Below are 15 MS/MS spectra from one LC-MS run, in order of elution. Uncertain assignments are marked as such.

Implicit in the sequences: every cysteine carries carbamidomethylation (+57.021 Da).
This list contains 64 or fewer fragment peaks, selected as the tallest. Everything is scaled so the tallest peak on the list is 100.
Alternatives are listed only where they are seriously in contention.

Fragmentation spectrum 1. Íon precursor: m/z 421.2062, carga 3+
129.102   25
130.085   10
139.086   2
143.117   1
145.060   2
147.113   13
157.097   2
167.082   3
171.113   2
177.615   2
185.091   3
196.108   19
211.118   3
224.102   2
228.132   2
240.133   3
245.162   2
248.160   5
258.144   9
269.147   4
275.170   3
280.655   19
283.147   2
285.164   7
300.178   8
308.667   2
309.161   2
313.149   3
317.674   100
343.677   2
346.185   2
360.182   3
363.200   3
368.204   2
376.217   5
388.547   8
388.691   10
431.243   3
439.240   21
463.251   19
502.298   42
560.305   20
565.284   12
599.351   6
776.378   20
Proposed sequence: ARGPGGS(ph)PGGLQK - secure
Calculated monoisotopic mass: 1260.5976 Da | Mass error: -0.7 ppm | Share of listed intensity explained: 49% | From protein: Protein phosphatase 1 regulatory subunit 14A (PPP1R14A, Q96A00)
Peak labels:
129.102   25 = y_1-H2O+
130.085   10 = y_1-NH3+
139.086   2 = none
143.117   1 = internal GL-CO
145.060   2 = none
147.113   13 = y_1+
157.097   2 = none
167.082   3 = none
171.113   2 = internal GL
177.615   2 = none
185.091   3 = none
196.108   19 = none
211.118   3 = b_2-NH3+
224.102   2 = none
228.132   2 = internal GGL
240.133   3 = none
245.162   2 = none
248.160   5 = none
258.144   9 = y_2-NH3+
269.147   4 = none
275.170   3 = y_2+
280.655   19 = none
283.147   2 = b_7-H3PO4++
285.164   7 = b_3+
300.178   8 = y_6++
308.667   2 = none
309.161   2 = none
313.149   3 = none
317.674   100 = none
343.677   2 = none
346.185   2 = none
360.182   3 = b_9-H3PO4++
363.200   3 = y_8-H3PO4++
368.204   2 = internal RGPG
376.217   5 = none
388.547   8 = parent-H3PO4+++
388.691   10 = b_10-H3PO4++
431.243   3 = none
439.240   21 = b_5+
463.251   19 = none
502.298   42 = y_5+
560.305   20 = none
565.284   12 = b_7-H3PO4+
599.351   6 = y_6+
776.378   20 = b_10-H3PO4+

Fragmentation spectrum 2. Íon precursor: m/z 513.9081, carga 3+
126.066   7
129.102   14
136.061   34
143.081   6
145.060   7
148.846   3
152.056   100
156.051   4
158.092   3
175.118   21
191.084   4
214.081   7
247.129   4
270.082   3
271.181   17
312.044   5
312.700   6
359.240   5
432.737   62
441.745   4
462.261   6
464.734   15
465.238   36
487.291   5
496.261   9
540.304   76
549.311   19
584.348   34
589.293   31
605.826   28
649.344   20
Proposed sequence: GSSMGVRNS(ph)PQALR - secure
Calculated monoisotopic mass: 1538.7025 Da | Mass error: -0.0 ppm | Share of listed intensity explained: 41% | From protein: Serine/threonine-protein kinase TAO1 (TAOK1, Q7L7X3)
Peak labels:
126.066   7 = none
129.102   14 = none
136.061   34 = none
143.081   6 = none
145.060   7 = b_2+
148.846   3 = none
152.056   100 = none
156.051   4 = none
158.092   3 = y_1-NH3+
175.118   21 = y_1+
191.084   4 = none
214.081   7 = b_3-H2O+
247.129   4 = none
270.082   3 = none
271.181   17 = none
312.044   5 = none
312.700   6 = none
359.240   5 = y_3+
432.737   62 = none
441.745   4 = none
462.261   6 = y_8-H3PO4++
464.734   15 = none
465.238   36 = none
487.291   5 = y_4+
496.261   9 = none
540.304   76 = y_10-H3PO4++
549.311   19 = none
584.348   34 = y_5+
589.293   31 = y_10++
605.826   28 = y_11-H3PO4++
649.344   20 = y_12-H3PO4++

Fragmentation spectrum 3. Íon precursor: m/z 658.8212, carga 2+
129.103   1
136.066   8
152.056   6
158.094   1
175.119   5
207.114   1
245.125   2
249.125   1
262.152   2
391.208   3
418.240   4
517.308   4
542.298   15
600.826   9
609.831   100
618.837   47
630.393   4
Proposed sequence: YARS(ph)EIVGVSR - secure
Calculated monoisotopic mass: 1315.6286 Da | Mass error: -0.5 ppm | Share of listed intensity explained: 59% | From protein: Plakophilin-2 (PKP2, Q99959)
Peak labels:
129.103   1 = none
136.066   8 = none
152.056   6 = none
158.094   1 = y_1-NH3+
175.119   5 = y_1+
207.114   1 = a_2+
245.125   2 = y_2-NH3+
249.125   1 = none
262.152   2 = y_2+
391.208   3 = b_3+
418.240   4 = y_4+
517.308   4 = y_5+
542.298   15 = none
600.826   9 = none
609.831   100 = parent-H3PO4++
618.837   47 = none
630.393   4 = y_6+

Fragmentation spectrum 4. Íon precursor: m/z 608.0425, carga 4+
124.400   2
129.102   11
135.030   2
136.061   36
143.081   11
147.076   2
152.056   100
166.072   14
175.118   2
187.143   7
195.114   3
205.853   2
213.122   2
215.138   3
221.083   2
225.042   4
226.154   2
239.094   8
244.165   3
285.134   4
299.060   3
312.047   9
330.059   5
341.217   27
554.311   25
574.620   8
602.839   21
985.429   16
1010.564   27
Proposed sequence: AASSDQLRDNS(ph)PPPAFKPEPPK - uncertain; alternatively AAS(ph)SDQLRDNSPPPAFKPEPPK - outside chance; alternatively AASS(ph)DQLRDNSPPPAFKPEPPK - outside chance
From protein: Tight junction protein 2 (TJP2, Q9UDY2)
Peak labels (first sequence):
124.400   2 = none
129.102   11 = y_1-H2O+
135.030   2 = none
136.061   36 = none
143.081   11 = b_2+
147.076   2 = none
152.056   100 = none
166.072   14 = none
175.118   2 = none
187.143   7 = none
195.114   3 = none
205.853   2 = none
213.122   2 = none
215.138   3 = none
221.083   2 = none
225.042   4 = none
226.154   2 = y_2-H2O+
239.094   8 = none
244.165   3 = y_2+
285.134   4 = none
299.060   3 = none
312.047   9 = none
330.059   5 = none
341.217   27 = y_3+
554.311   25 = y_10++
574.620   8 = none
602.839   21 = y_11++
985.429   16 = none
1010.564   27 = y_9+

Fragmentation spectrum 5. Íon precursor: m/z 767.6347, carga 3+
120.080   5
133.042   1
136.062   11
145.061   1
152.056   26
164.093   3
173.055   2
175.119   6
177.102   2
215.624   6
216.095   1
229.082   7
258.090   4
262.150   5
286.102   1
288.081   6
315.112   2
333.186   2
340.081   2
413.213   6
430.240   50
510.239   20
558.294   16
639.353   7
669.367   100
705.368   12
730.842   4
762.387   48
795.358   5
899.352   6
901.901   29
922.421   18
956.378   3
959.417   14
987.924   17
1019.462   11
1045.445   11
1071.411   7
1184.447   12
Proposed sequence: (ac)-ADGDSGS(ph)ERGGGGGPCGFQPASR - uncertain; alternatively (ac)-ADGDS(ph)GSERGGGGGPCGFQPASR - uncertain
From protein: Transcriptional regulator protein Pur-beta (PURB, Q96QR8)
Peak labels (first sequence):
120.080   5 = imm F
133.042   1 = imm C(cam)
136.062   11 = none
145.061   1 = internal SG
152.056   26 = none
164.093   3 = none
173.055   2 = internal DG
175.119   6 = y_1+
177.102   2 = none
215.624   6 = y_4++
216.095   1 = none
229.082   7 = b_2+
258.090   4 = internal PC
262.150   5 = y_2+
286.102   1 = b_3+
288.081   6 = internal DGD
315.112   2 = internal GPC
333.186   2 = y_3+
340.081   2 = none
413.213   6 = y_4-NH3+
430.240   50 = y_4+
510.239   20 = y_9++
558.294   16 = y_5+
639.353   7 = none
669.367   100 = none
705.368   12 = y_6+
730.842   4 = y_15++
762.387   48 = y_7+
795.358   5 = y_16++
899.352   6 = b_9-H3PO4+
901.901   29 = y_19-H3PO4++
922.421   18 = y_8+
956.378   3 = b_10-H3PO4+
959.417   14 = y_20-H3PO4++
987.924   17 = y_21-H3PO4++
1019.462   11 = y_9+
1045.445   11 = y_22-H3PO4++
1071.411   7 = none
1184.447   12 = b_14-H3PO4+

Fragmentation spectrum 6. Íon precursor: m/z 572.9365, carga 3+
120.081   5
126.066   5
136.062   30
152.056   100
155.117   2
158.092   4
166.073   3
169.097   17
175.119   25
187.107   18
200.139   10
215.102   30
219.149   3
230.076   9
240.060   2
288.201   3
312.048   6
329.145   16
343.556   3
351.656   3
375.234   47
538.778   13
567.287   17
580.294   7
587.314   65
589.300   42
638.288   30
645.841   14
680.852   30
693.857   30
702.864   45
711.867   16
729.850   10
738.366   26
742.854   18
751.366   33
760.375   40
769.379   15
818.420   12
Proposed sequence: VDNLTYRTS(ph)PDSLR - probable; alternatively VDNLTYRT(ph)SPDSLR - outside chance
Calculated monoisotopic mass: 1715.7880 Da | Mass error: -0.2 ppm | Share of listed intensity explained: 52% | From protein: Serine/arginine-rich splicing factor 8 (SRSF8, Q9BRL6)
Peak labels (first sequence):
120.081   5 = none
126.066   5 = none
136.062   30 = none
152.056   100 = none
155.117   2 = none
158.092   4 = y_1-NH3+
166.073   3 = none
169.097   17 = none
175.119   25 = y_1+
187.107   18 = a_2+
200.139   10 = none
215.102   30 = b_2+
219.149   3 = none
230.076   9 = internal DN
240.060   2 = none
288.201   3 = y_2+
312.048   6 = none
329.145   16 = b_3+
343.556   3 = none
351.656   3 = none
375.234   47 = y_3+
538.778   13 = y_9-H3PO4++
567.287   17 = none
580.294   7 = none
587.314   65 = y_5+
589.300   42 = y_10-H3PO4++
638.288   30 = y_10++
645.841   14 = y_11-H3PO4++
680.852   30 = none
693.857   30 = none
702.864   45 = y_12-H3PO4++
711.867   16 = none
729.850   10 = none
738.366   26 = none
742.854   18 = y_12-H2O++
751.366   33 = none
760.375   40 = y_13-H3PO4++
769.379   15 = none
818.420   12 = none

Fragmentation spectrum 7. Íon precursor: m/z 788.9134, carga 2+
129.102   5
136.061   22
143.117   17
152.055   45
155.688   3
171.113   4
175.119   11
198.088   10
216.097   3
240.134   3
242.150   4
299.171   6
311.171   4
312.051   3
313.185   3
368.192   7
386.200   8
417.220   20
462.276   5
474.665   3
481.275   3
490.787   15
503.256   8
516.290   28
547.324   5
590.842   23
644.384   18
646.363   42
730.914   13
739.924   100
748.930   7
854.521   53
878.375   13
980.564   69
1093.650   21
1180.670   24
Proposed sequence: GIQSLGS(ph)PIKVNQR - secure
Calculated monoisotopic mass: 1575.8134 Da | Mass error: -0.7 ppm | Share of listed intensity explained: 72% | From protein: Sciellin (SCEL, O95171)
Peak labels:
129.102   5 = none
136.061   22 = none
143.117   17 = a_2+
152.055   45 = none
155.688   3 = none
171.113   4 = b_2+
175.119   11 = y_1+
198.088   10 = internal QS-H2O
216.097   3 = internal QS
240.134   3 = none
242.150   4 = internal IQ
299.171   6 = b_3+
311.171   4 = none
312.051   3 = none
313.185   3 = none
368.192   7 = b_4-H2O+
386.200   8 = b_4+
417.220   20 = y_3+
462.276   5 = y_8-H3PO4++
474.665   3 = none
481.275   3 = b_5-H2O+
490.787   15 = y_9-H3PO4++
503.256   8 = none
516.290   28 = y_4+
547.324   5 = y_10-H3PO4++
590.842   23 = y_11-H3PO4++
644.384   18 = y_5+
646.363   42 = none
730.914   13 = none
739.924   100 = parent-H3PO4++
748.930   7 = none
854.521   53 = y_7+
878.375   13 = none
980.564   69 = y_9-H3PO4+
1093.650   21 = y_10-H3PO4+
1180.670   24 = y_11-H3PO4+

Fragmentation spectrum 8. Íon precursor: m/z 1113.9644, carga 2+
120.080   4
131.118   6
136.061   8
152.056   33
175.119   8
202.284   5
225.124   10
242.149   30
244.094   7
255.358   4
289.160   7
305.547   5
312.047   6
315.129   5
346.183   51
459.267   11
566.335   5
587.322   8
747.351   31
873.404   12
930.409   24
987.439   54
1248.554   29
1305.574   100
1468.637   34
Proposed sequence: LQSSSASYGGGFGGGS(ph)CQLGGGR - secure
Calculated monoisotopic mass: 2225.9161 Da | Mass error: -0.8 ppm | Share of listed intensity explained: 83% | From protein: Keratin, type I cytoskeletal 13 (KRT13, P13646)
Peak labels:
120.080   4 = imm F
131.118   6 = none
136.061   8 = none
152.056   33 = none
175.119   8 = y_1+
202.284   5 = none
225.124   10 = b_2-NH3+
242.149   30 = b_2+
244.094   7 = none
255.358   4 = none
289.160   7 = y_3+
305.547   5 = none
312.047   6 = none
315.129   5 = none
346.183   51 = y_4+
459.267   11 = y_5+
566.335   5 = none
587.322   8 = y_6+
747.351   31 = y_7+
873.404   12 = y_9-H3PO4+
930.409   24 = y_10-H3PO4+
987.439   54 = y_11-H3PO4+
1248.554   29 = y_14-H3PO4+
1305.574   100 = y_15-H3PO4+
1468.637   34 = y_16-H3PO4+

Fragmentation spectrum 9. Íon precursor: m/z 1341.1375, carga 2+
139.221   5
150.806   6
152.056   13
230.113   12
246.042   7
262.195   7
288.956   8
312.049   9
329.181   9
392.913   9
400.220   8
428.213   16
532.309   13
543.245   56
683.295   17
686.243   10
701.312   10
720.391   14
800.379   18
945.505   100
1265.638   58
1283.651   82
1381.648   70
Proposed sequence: TQPSSGVDSAVGTLPATS(ph)PQSTSVQAK - uncertain; alternatively TQPSSGVDSAVGTLPAT(ph)SPQSTSVQAK - outside chance
Peak labels (first sequence):
139.221   5 = none
150.806   6 = none
152.056   13 = none
230.113   12 = b_2+
246.042   7 = none
262.195   7 = none
288.956   8 = none
312.049   9 = none
329.181   9 = y_3-NH3+
392.913   9 = none
400.220   8 = none
428.213   16 = internal PSSGV
532.309   13 = y_5+
543.245   56 = internal PSSGVD
683.295   17 = none
686.243   10 = none
701.312   10 = none
720.391   14 = y_7+
800.379   18 = none
945.505   100 = y_9+
1265.638   58 = none
1283.651   82 = y_13-H3PO4+
1381.648   70 = y_13+

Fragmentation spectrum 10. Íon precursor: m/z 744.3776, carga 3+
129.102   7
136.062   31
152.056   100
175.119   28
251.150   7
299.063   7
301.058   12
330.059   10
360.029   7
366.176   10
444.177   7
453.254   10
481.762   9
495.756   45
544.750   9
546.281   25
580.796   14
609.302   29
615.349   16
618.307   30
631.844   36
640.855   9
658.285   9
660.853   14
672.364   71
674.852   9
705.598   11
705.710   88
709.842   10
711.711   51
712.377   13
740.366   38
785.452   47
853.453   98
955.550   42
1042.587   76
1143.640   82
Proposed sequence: RQVS(ph)ASELHTSGILGPETLR - favoured; alternatively RQVSAS(ph)ELHTSGILGPETLR - outside chance
From protein: Epiplakin (EPPK1, P58107)
Peak labels (first sequence):
129.102   7 = none
136.062   31 = none
152.056   100 = none
175.119   28 = y_1+
251.150   7 = internal LH
299.063   7 = none
301.058   12 = none
330.059   10 = none
360.029   7 = none
366.176   10 = none
444.177   7 = none
453.254   10 = b_4-H3PO4+
481.762   9 = none
495.756   45 = b_9-H3PO4++
544.750   9 = b_9++
546.281   25 = b_10-H3PO4++
580.796   14 = none
609.302   29 = none
615.349   16 = y_5+
618.307   30 = b_12-H3PO4++
631.844   36 = y_12-H2O++
640.855   9 = y_12++
658.285   9 = b_12-H2O++
660.853   14 = none
672.364   71 = y_6+
674.852   9 = b_13-H3PO4++
705.598   11 = none
705.710   88 = none
709.842   10 = none
711.711   51 = parent-H3PO4+++
712.377   13 = none
740.366   38 = b_7-H3PO4+
785.452   47 = y_7+
853.453   98 = b_8-H3PO4+
955.550   42 = y_9+
1042.587   76 = y_10+
1143.640   82 = y_11+

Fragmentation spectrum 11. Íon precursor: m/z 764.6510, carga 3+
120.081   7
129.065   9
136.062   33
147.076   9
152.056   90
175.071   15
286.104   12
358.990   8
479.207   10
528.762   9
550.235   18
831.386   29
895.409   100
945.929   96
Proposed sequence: SSETGAFRVPS(ph)PGMEEAGCSR - probable
Calculated monoisotopic mass: 2290.9348 Da | Mass error: -1.6 ppm | Share of listed intensity explained: 69% | From protein: BRCA1-A complex subunit RAP80 (UIMC1, Q96RL1)
Peak labels:
120.081   7 = imm F
129.065   9 = internal GA
136.062   33 = none
147.076   9 = a_2+
152.056   90 = none
175.071   15 = b_2+
286.104   12 = b_3-H2O+
358.990   8 = none
479.207   10 = y_4+
528.762   9 = none
550.235   18 = y_5+
831.386   29 = y_15-H3PO4++
895.409   100 = y_17-H3PO4++
945.929   96 = y_18-H3PO4++

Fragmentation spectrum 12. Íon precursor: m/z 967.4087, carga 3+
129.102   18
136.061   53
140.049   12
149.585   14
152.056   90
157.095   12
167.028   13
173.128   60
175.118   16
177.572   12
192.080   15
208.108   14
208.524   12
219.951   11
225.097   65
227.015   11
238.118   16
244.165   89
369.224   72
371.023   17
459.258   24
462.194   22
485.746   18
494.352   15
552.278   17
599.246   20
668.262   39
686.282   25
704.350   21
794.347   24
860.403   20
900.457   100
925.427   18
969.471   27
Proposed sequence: SHSESAS(ph)PSALSSSPNNLS(ph)PTGWSQPK - outside chance; alternatively SHSESASPS(ph)ALSSSPNNLS(ph)PTGWSQPK - outside chance; alternatively SHSESASPSALSSS(ph)PNNLS(ph)PTGWSQPK - outside chance; alternatively SHSESASPSALS(ph)SSPNNLS(ph)PTGWSQPK - outside chance
Peak labels (first sequence):
129.102   18 = y_1-H2O+
136.061   53 = none
140.049   12 = none
149.585   14 = none
152.056   90 = none
157.095   12 = none
167.028   13 = none
173.128   60 = none
175.118   16 = none
177.572   12 = none
192.080   15 = none
208.108   14 = none
208.524   12 = none
219.951   11 = none
225.097   65 = b_2+
227.015   11 = none
238.118   16 = none
244.165   89 = y_2+
369.224   72 = none
371.023   17 = none
459.258   24 = y_4+
462.194   22 = b_10-H3PO4++
485.746   18 = none
494.352   15 = none
552.278   17 = none
599.246   20 = b_6+
668.262   39 = b_7-H3PO4+
686.282   25 = none
704.350   21 = y_13-H3PO4++
794.347   24 = none
860.403   20 = none
900.457   100 = y_8+
925.427   18 = none
969.471   27 = y_9-H3PO4+

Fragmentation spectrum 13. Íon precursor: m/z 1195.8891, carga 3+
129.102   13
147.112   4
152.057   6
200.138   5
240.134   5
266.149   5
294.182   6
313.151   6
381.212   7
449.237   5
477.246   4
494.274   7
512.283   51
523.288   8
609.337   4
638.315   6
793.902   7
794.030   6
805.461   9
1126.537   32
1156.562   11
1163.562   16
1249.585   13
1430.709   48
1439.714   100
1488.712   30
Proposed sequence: AKTQT(ph)PPVSPAPQPTEERLPSS(ph)PVYEDAASFK - outside chance; alternatively AKTQT(ph)PPVS(ph)PAPQPTEERLPSSPVYEDAASFK - outside chance; alternatively AKT(ph)QTPPVSPAPQPTEERLPSS(ph)PVYEDAASFK - outside chance; alternatively AKTQT(ph)PPVSPAPQPTEERLPS(ph)SPVYEDAASFK - outside chance
Peak labels (first sequence):
129.102   13 = y_1-H2O+
147.112   4 = y_1+
152.057   6 = none
200.138   5 = b_2+
240.134   5 = none
266.149   5 = internal PAP
294.182   6 = y_2+
313.151   6 = none
381.212   7 = y_3+
449.237   5 = none
477.246   4 = none
494.274   7 = none
512.283   51 = b_5-H3PO4+
523.288   8 = y_5+
609.337   4 = b_6-H3PO4+
638.315   6 = y_6+
793.902   7 = none
794.030   6 = none
805.461   9 = b_8-H3PO4+
1126.537   32 = y_10+
1156.562   11 = none
1163.562   16 = none
1249.585   13 = none
1430.709   48 = none
1439.714   100 = y_27-H3PO4++
1488.712   30 = y_27++

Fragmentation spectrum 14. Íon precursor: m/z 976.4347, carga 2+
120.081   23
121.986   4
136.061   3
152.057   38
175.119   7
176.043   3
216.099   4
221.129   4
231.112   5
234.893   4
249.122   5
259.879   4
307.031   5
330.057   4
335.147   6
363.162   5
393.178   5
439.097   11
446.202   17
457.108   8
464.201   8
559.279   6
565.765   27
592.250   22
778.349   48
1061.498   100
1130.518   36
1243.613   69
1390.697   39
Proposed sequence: FTSGAFLS(ph)PSVSVQECR - secure
Calculated monoisotopic mass: 1950.8547 Da | Mass error: +0.1 ppm | Share of listed intensity explained: 81% | From protein: Nuclear pore complex protein Nup98-Nup96 (NUP98, P52948)
Peak labels:
120.081   23 = imm F
121.986   4 = none
136.061   3 = none
152.057   38 = none
175.119   7 = y_1+
176.043   3 = none
216.099   4 = internal SGA
221.129   4 = a_2+
231.112   5 = b_2-H2O+
234.893   4 = none
249.122   5 = b_2+
259.879   4 = none
307.031   5 = none
330.057   4 = none
335.147   6 = y_2+
363.162   5 = internal SGAF
393.178   5 = b_4+
439.097   11 = none
446.202   17 = b_5-H2O+
457.108   8 = none
464.201   8 = none
559.279   6 = none
565.765   27 = y_10-H3PO4++
592.250   22 = y_4+
778.349   48 = y_6+
1061.498   100 = y_9+
1130.518   36 = y_10-H3PO4+
1243.613   69 = y_11-H3PO4+
1390.697   39 = b_14-H3PO4+

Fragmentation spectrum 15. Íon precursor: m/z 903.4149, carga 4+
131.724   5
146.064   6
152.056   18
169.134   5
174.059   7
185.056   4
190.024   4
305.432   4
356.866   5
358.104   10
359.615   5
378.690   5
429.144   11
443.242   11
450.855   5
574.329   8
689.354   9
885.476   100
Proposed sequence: (ac)-MDSAGQDINLNS(ph)PNKGLLSDSMTDVPVDTGVAAR - outside chance; alternatively (ac)-MDS(ph)AGQDINLNSPNKGLLSDSMTDVPVDTGVAAR - outside chance; alternatively (ac)-MDSAGQDINLNSPNKGLLSDS(ph)MTDVPVDTGVAAR - outside chance; alternatively (ac)-MDSAGQDINLNSPNKGLLS(ph)DSMTDVPVDTGVAAR - outside chance
Peak labels (first sequence):
131.724   5 = none
146.064   6 = a_1+
152.056   18 = none
169.134   5 = none
174.059   7 = b_1+
185.056   4 = none
190.024   4 = none
305.432   4 = none
356.866   5 = none
358.104   10 = b_3-H2O+
359.615   5 = none
378.690   5 = none
429.144   11 = b_4-H2O+
443.242   11 = y_9++
450.855   5 = none
574.329   8 = y_6+
689.354   9 = y_7+
885.476   100 = y_9+

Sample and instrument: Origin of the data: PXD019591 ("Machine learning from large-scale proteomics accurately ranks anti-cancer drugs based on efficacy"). The sample is from Homo sapiens. The peptides result from digestion with trypsin. These spectra were measured on Q Exactive Plus.